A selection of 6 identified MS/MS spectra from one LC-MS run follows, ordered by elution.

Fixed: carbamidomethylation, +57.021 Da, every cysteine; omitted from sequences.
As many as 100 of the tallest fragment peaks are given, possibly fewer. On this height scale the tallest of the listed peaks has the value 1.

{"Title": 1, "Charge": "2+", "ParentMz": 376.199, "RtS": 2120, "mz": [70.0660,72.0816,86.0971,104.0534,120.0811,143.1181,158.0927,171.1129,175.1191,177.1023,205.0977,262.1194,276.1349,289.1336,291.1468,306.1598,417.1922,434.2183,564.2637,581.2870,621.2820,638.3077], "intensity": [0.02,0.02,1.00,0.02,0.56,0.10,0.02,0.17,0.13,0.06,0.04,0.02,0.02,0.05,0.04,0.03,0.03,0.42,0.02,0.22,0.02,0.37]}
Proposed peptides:
1) LGFGAMR | 0.99
Chemical formula: C33H54N10O8S
Calculated monoisotopic mass: 750.3847 Da
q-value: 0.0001
Fragment annotation: 86.0971 is imm L/I, 120.0811 is imm F, 434.2183 is y4, 638.3077 is y6, 581.2870 is y5, 171.1129 is b2, 175.1191 is y1, 143.1181 is a2, 177.1023 is GF-CO internal, 289.1336 is y2-NH3, 291.1468 is y5^2, 205.0977 is GF internal, 306.1598 is y2, 417.1922 is y4-NH3, 158.0927 is y1-NH3, 621.2820 is y6-NH3, 104.0534 is imm M, 276.1349 is FGA internal, 564.2637 is y5-NH3, 262.1194 is GFG internal

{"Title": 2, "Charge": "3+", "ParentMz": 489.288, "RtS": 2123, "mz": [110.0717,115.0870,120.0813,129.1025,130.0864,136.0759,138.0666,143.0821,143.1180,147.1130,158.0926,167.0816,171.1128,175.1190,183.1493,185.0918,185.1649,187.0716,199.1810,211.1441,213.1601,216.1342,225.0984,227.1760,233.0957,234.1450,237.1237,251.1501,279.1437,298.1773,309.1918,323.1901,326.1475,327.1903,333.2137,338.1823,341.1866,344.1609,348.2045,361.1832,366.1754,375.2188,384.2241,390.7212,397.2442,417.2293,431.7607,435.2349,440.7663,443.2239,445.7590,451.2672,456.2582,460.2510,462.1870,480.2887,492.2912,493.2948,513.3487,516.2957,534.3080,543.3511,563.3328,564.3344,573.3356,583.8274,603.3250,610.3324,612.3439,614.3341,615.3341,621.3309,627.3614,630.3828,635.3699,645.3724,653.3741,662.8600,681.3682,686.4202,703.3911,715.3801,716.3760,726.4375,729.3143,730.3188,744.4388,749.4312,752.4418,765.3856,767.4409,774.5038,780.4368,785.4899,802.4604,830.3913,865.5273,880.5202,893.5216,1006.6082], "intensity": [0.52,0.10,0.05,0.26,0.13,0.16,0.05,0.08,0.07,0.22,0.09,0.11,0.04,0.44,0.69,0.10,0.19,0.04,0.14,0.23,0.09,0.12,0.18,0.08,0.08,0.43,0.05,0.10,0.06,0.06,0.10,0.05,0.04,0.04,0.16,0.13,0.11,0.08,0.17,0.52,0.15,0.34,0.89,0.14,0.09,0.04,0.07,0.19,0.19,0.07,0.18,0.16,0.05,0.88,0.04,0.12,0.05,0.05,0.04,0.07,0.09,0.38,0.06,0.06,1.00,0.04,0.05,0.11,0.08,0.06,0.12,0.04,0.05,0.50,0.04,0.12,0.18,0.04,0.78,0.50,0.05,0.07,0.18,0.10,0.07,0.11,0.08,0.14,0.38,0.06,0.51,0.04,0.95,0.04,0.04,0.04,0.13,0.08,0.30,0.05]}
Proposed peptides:
1) AVREPGAVILVGER | 0.99
Chemical formula: C64H112N20O19
Calculated monoisotopic mass: 1464.8413 Da
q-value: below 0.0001
Protein match: NADH-quinone oxidoreductase (nuoG, Q0RRW2)
Protein positions: 476-489
Fragment annotation: 573.3356 is y5, 780.4368 is b8, 460.2510 is y4, 681.3682 is b7, 361.1832 is y3, 686.4202 is y6, 175.1190 is y1, 752.4418 is a8, 893.5216 is b9, 653.3741 is a7, 390.7212 is b8^2, 865.5273 is a9, 341.1866 is b7^2, 610.3324 is b6, 158.0926 is y1-NH3, 443.2239 is y4-NH3, 143.1180 is a2, 456.2582 is b4, 1006.6082 is b10, 171.1128 is b2, 785.4899 is y7

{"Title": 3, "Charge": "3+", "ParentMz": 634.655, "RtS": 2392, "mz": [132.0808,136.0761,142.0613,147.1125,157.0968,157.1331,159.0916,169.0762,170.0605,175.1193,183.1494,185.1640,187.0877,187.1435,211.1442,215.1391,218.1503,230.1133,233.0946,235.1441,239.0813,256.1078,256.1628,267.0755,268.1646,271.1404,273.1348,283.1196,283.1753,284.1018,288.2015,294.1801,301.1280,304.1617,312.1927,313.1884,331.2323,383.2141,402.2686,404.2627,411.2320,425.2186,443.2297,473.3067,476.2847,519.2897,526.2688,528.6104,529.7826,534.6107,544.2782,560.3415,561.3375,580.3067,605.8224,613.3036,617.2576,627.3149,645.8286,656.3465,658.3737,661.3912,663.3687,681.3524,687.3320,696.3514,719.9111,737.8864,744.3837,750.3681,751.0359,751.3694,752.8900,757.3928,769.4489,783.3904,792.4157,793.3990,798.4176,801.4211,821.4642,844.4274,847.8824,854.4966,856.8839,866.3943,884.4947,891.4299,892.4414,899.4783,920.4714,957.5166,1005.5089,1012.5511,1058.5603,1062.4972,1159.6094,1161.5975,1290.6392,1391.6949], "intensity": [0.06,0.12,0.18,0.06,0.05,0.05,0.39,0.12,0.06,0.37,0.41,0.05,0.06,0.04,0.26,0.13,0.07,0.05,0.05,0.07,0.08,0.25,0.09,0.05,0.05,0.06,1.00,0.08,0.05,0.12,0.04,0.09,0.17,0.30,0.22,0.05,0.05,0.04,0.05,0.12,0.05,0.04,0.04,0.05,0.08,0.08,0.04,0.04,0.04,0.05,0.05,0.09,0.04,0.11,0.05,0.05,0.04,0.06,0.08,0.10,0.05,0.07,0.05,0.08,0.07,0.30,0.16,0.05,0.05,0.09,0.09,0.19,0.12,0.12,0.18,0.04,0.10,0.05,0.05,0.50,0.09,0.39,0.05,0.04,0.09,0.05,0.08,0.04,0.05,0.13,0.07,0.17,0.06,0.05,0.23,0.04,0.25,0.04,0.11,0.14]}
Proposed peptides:
1) NWPLTMTTLSTHDTKR | 0.99
Chemical formula: C82H132N24O26S
Calculated monoisotopic mass: 1900.9465 Da
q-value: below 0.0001
Protein match: Maltooligosyl trehalose synthase ((1, 4)-alpha-D-glucan 1-alpha-D-glucosylmutase) (treY, Q0RNX0)
Protein positions: 499-514
Fragment annotation: 273.1348 is a2, 801.4211 is y14^2, 183.1494 is PL-CO internal, 159.0916 is imm W, 844.4274 is y7, 175.1193 is y1, 696.3514 is y12^2, 211.1442 is PL internal, 1159.6094 is y10, 1058.5603 is y9, 312.1927 is PLT internal, 957.5166 is y8, 301.1280 is b2, 1391.6949 is y12, 215.1391 is LT internal, 404.2627 is y3, 757.3928 is y6, 752.8900 is y13^2, 284.1018 is b2-NH3, 1290.6392 is y11, 580.3067 is y10^2, 656.3465 is y5, 792.4157 is y14-H2O^2, 294.1801 is PLT-H2O internal, 645.8286 is y11^2, 519.2897 is y4, 283.1196 is b2-H2O, 744.3837 is y13-NH3^2, 544.2782 is PLTMT internal, 233.0946 is TM internal, 187.1435 is LT-CO internal, 529.7826 is y9^2, 443.2297 is PLTM internal

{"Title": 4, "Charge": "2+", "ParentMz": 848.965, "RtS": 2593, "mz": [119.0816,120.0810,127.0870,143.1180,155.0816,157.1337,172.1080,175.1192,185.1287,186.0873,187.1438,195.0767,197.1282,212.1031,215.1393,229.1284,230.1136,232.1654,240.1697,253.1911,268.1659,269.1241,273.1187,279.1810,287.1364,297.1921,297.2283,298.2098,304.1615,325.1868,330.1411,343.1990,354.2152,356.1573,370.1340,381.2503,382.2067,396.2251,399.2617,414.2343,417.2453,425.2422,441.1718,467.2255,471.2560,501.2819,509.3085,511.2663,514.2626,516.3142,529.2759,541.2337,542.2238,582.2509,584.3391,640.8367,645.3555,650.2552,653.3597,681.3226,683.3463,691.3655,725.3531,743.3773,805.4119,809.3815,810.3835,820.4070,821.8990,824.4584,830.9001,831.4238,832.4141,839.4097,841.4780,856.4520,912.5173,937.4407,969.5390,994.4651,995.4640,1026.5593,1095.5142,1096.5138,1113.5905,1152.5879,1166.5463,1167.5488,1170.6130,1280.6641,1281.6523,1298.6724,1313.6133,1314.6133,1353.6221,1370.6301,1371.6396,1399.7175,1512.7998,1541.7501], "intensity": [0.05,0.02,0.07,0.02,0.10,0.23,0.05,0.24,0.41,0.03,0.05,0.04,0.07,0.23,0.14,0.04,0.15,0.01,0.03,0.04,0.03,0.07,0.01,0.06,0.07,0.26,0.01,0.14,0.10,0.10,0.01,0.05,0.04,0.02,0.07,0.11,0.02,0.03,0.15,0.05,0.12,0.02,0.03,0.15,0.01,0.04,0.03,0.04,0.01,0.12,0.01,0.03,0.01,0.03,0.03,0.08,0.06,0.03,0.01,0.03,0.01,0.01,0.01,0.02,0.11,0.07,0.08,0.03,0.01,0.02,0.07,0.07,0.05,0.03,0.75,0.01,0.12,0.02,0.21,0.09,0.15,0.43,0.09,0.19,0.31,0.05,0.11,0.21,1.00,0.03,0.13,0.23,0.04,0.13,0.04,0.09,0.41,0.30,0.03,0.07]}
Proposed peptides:
1) AIITQGSGGAPVEVIER | 0.99
Chemical formula: C73H125N21O25
Calculated monoisotopic mass: 1695.9155 Da
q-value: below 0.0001
Protein match: HTH cro/C1-type domain-containing protein (FRAAL5620, Q0RE59)
Protein positions: 125-141
Fragment annotation: 1170.6130 is y12, 841.4780 is y7, 1026.5593 is y10, 185.1287 is b2, 1113.5905 is y11, 1399.7175 is y14, 175.1192 is y1, 157.1337 is a2, 1298.6724 is y13, 969.5390 is y9, 230.1136 is TQ internal, 399.2617 is b4, 215.1393 is IT internal, 298.2098 is b3, 1281.6523 is y13-NH3, 912.5173 is y8, 417.2453 is y3, 516.3142 is y4, 381.2503 is b4-H2O, 304.1615 is y2, 640.8367 is y13-H2O^2, 287.1364 is y2-NH3, 197.1282 is PV internal, 645.3555 is y5, 343.1990 is ITQ internal, 187.1438 is IT-CO internal, 584.3391 is b6, 268.1659 is APV internal, 1512.7998 is y15, 186.0873 is QG internal, 509.3085 is b5-H2O, 824.4584 is y7-NH3, 425.2422 is PVEV internal, 330.1411 is QGSG internal, 653.3597 is b7-H2O, 856.4520 is b10, 273.1187 is QGS internal
Further peaks fit a co-eluting peptide: GPGIGFATGQGAVDYER, charge 2, m/z 847.91; its peaks: 155.0816 is b2, 212.1031 is b3, 325.1868 is b4, 382.2067 is b5, 467.2255 is y3, 529.2759 is b6, 582.2509 is y4, 681.3226 is y5, 809.3815 is y7, 937.4407 is y8, 994.4651 is y9, 1095.5142 is y10, 1166.5463 is y11, 1313.6133 is y12, 1370.6301 is y13

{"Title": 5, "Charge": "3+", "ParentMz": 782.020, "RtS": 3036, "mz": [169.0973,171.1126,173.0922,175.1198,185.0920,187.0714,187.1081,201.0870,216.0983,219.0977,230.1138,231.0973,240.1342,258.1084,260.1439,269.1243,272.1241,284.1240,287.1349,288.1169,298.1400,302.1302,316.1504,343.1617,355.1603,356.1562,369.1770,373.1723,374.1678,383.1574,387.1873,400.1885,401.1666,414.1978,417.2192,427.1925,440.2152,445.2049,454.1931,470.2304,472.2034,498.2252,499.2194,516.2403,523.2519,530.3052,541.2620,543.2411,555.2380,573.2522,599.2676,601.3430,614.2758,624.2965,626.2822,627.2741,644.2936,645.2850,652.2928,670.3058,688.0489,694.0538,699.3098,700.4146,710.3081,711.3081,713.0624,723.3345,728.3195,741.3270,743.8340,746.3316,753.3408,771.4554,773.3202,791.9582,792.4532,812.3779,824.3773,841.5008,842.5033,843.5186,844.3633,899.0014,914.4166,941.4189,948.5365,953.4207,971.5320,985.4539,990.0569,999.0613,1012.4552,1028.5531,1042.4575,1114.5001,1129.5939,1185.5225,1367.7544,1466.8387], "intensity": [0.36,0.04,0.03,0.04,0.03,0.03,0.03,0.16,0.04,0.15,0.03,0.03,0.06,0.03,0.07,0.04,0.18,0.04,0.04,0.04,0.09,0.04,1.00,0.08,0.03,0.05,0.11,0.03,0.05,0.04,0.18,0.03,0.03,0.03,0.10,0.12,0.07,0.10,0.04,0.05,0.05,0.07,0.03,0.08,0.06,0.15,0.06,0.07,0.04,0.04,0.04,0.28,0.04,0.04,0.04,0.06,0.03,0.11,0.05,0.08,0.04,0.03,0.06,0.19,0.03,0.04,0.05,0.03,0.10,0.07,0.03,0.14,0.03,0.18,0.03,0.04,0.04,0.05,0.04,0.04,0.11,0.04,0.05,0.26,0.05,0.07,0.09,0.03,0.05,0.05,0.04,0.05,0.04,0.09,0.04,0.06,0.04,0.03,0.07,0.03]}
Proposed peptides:
1) ASQSAAETPAAEATEAAEAAEAPAE | 0.99
Chemical formula: C95H150N26O43
Calculated monoisotopic mass: 2343.0350 Da
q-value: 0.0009
Protein match: Large ribosomal subunit protein uL10 (rplJ, Q0RRT3)
Protein positions: 170-194
Fragment annotation: 316.1504 is y3, 387.1873 is y4, 272.1241 is AAE internal, 201.0870 is y2-H2O, 219.0977 is y2, 746.3316 is b8, 427.1925 is b5-H2O, 645.2850 is b7, 369.1770 is y4-H2O, 728.3195 is b8-H2O, 445.2049 is b5, 298.1400 is y3-H2O, 343.1617 is AAEA internal, 516.2403 is b6, 498.2252 is b6-H2O, 440.2152 is PAAEA internal, 240.1342 is PAA internal, 627.2741 is b7-H2O, 1114.5001 is b12, 541.2620 is PAAEAT internal, 374.1678 is b4, 356.1562 is b4-H2O, 914.4166 is b10, 985.4539 is b11, 269.1243 is b3-H2O, 287.1349 is b3, 499.2194 is b6-NH3, 373.1723 is AAET internal, 401.1666 is EAAE internal, 230.1138 is SAA internal

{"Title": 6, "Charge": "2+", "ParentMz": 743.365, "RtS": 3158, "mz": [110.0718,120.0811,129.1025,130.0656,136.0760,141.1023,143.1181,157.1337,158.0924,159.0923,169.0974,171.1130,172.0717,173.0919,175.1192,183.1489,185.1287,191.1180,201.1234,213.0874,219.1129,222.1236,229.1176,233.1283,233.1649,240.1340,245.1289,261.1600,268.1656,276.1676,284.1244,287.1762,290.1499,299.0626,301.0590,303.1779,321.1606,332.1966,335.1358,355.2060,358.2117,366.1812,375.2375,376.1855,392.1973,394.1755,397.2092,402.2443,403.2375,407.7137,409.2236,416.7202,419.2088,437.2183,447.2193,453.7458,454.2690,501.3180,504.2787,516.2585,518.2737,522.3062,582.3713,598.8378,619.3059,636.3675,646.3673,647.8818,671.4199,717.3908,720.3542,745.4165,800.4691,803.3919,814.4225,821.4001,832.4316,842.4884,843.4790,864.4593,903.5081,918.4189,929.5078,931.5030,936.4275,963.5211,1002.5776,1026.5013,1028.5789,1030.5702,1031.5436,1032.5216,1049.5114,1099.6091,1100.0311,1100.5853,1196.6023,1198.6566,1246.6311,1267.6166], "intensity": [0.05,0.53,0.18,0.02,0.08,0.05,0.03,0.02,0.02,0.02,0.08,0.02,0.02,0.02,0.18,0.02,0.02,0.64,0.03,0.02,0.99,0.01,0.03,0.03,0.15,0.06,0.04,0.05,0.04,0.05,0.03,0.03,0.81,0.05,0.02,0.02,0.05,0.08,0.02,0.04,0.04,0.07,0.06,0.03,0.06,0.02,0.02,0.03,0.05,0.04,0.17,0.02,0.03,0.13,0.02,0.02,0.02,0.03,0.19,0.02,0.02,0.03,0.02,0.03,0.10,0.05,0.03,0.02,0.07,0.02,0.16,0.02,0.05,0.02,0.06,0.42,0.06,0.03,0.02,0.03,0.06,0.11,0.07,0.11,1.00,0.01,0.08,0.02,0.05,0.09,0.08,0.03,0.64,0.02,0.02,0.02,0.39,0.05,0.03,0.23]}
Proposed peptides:
1) AFAFIDTTDEVTR | 0.99
Chemical formula: C66H100N16O23
Calculated monoisotopic mass: 1484.7147 Da
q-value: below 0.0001
Protein match: VWA domain-containing protein (FRAAL1933, Q0RPF0)
Protein positions: 339-351
Fragment annotation: 936.4275 is y8, 219.1129 is b2, 290.1499 is b3, 1049.5114 is y9, 191.1180 is a2, 120.0811 is imm F, 821.4001 is y7, 1267.6166 is y11, 504.2787 is y4, 175.1192 is y1, 409.2236 is a4, 720.3542 is y6, 233.1649 is FI-CO internal, 437.2183 is b4, 918.4189 is y8-H2O, 619.3059 is y5, 332.1966 is AFI internal, 366.1812 is FAF internal, 375.2375 is y3, 261.1600 is FI internal, 276.1676 is y2, 358.2117 is y3-NH3, 229.1176 is ID internal, 419.2088 is b4-H2O, 376.1855 is FID internal, 201.1234 is VT internal, 803.3919 is y7-H2O, 516.2585 is y9-H2O^2, 158.0924 is y1-NH3
Further peaks fit a co-eluting peptide: VRTPSGFSVVPAVEEGLVVQR, charge 3, m/z 742.75; its peaks: 303.1779 is y2, 402.2443 is y3, 501.3180 is y4, 671.4199 is y6, 832.4316 is b8, 929.5078 is y8, 931.5030 is b9, 1028.5789 is y9, 1030.5702 is b10, 1099.6091 is y10, 1198.6566 is b12

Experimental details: Sample from Frankia alni ACN14a. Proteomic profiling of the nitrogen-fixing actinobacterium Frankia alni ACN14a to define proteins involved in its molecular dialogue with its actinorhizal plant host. Experimental condition: strain: ACN14a. The digesting enzyme was trypsin. MS used: Q Exactive.